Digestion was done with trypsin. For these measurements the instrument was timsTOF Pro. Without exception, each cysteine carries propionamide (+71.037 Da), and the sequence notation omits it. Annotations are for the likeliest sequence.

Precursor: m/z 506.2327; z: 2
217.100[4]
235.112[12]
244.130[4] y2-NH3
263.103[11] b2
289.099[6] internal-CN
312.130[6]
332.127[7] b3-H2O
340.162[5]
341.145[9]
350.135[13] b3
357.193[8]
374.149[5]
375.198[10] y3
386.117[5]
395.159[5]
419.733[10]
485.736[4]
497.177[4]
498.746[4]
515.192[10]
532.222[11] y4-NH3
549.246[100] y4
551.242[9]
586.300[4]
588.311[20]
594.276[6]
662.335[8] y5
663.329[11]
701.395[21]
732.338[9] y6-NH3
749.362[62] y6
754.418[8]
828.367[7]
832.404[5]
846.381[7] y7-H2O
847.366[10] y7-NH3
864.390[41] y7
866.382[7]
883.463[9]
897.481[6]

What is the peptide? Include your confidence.
FDSICNNK - secure

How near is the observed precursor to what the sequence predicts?
Calculation gives m/z 506.2318, hence an error of +1.7 ppm.